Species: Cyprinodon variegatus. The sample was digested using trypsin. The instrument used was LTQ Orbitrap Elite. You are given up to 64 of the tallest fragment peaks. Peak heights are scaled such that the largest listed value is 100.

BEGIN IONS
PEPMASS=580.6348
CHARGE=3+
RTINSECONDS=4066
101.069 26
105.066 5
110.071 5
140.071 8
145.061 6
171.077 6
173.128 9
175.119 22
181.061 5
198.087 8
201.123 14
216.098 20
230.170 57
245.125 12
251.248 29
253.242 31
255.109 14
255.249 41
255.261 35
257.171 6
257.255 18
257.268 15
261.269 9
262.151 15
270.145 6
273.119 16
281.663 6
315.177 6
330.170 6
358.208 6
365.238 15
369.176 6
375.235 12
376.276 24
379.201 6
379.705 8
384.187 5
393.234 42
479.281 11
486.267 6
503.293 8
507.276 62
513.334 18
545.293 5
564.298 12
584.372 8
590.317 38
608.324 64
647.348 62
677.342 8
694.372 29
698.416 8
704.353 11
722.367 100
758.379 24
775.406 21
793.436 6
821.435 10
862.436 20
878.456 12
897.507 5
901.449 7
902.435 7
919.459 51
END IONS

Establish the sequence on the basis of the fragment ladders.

Neutral precursor mass: 1738.883 Da, from m/z 580.6348 at charge 3+.

y series | from C-terminus | start H2O + H+ (19.018):
y1 175.119: +156.101 = R
y2 262.151: +87.032 = S
y3 375.235: +113.084 = L/I
y4 503.293: +128.058 = Q
y6 647.348: +144.055 = maybe G + S; order not shown
y7 775.406: +128.058 = Q
y8 862.436: +87.030 = S
y9 919.459: +57.023 = G
Last y -> MH+ (whole peptide): 820.43 = an open gap

The b series is read from the N-terminus and starts from a proton (1.007):
b1 393.234: +392.227 = Y with the terminal +229.16
b2 507.276: +114.042 = N
b3 608.324: +101.048 = T
b4 722.367: +114.043 = N
b5 821.435: +99.068 = V
b6 878.456: +57.021 = G

These steps get as far as (+229.16)-YNTNVGSQ[gap 144.055]QLSR, leaving the gaps open. Read L as L or I.

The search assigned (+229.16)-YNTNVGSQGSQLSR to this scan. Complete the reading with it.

GS weighs 144.053, for the gap of 144.055.
Peptide mass: 1738.880 Da (calculated).

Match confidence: very high, 99%
Annotation: imm(Q) at 101.069, internal GS at 145.061, internal LS-CO at 173.128, y1 at 175.119, internal NT-H2O at 198.087, internal LS at 201.123, internal NT at 216.098, cleaved tag at 230.170, y2-NH3 at 245.125, internal GSQ-H2O at 255.109, y2 at 262.151, internal GSQ at 273.119, y3-NH3 at 358.208, a1 at 365.238, y3 at 375.235, y7-H2O++ at 379.201, b1 at 393.234, a2 at 479.281, y4-NH3 at 486.267, y4 at 503.293, b2 at 507.276, b3 at 608.324, y6 at 647.348, a4 at 694.372, b4-H2O at 704.353, b4 at 722.367, y7-NH3 at 758.379, y7 at 775.406, a5 at 793.436, b5 at 821.435, y8 at 862.436, b6 at 878.456, y9-H2O at 901.449, y9-NH3 at 902.435, y9 at 919.459